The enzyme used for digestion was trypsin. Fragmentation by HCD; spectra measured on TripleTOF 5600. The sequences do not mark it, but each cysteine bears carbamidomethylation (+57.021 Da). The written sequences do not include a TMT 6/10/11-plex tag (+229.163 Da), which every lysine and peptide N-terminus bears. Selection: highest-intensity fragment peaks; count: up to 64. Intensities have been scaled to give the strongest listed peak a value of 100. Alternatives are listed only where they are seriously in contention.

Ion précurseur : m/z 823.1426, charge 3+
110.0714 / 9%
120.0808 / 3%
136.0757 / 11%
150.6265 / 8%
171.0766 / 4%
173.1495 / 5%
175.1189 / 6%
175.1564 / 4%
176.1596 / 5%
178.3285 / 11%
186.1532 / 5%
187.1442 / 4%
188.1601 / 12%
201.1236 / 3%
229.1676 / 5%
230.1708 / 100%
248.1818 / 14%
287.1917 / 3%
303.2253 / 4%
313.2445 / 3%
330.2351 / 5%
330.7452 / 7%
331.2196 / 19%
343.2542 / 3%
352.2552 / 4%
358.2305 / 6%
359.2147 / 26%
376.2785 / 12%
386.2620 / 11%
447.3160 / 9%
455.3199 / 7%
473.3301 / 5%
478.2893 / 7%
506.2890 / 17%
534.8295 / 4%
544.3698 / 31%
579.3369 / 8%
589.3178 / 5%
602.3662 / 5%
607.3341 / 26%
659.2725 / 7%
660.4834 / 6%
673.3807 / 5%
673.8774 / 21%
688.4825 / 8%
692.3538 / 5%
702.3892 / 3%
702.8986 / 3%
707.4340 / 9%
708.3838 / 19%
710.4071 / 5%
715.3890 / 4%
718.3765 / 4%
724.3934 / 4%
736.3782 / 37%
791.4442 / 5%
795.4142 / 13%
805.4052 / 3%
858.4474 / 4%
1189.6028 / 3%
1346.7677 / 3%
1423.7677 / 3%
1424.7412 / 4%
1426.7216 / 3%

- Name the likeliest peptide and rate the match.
  TKPPEGYDTVTLYPKA
Confidence in the match: almost certain, 99%

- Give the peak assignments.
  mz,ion
136.0757,immonium Y
230.1708,intact tag
303.2253,a1
331.2196,b1
447.3160,y2
534.8295,b6 2+
544.3698,y3
659.2725,int. PPEGYD
660.4834,a2
673.8774,b8 2+
688.4825,b2
707.4340,y4
715.3890,b9-H2O 2+
724.3934,b9 2+

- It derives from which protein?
  PDZ and LIM domain protein 3 (PDLIM3, Q53GG5), residues 349 to 364.

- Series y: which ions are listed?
  y2, y3 and y4.

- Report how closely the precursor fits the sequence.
  The calculated m/z is 823.1399, so the error is +3.3 ppm.

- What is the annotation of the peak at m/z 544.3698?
  Peak m/z 544.3698 -> y3: the last 3 residues (PKA), charge 1+.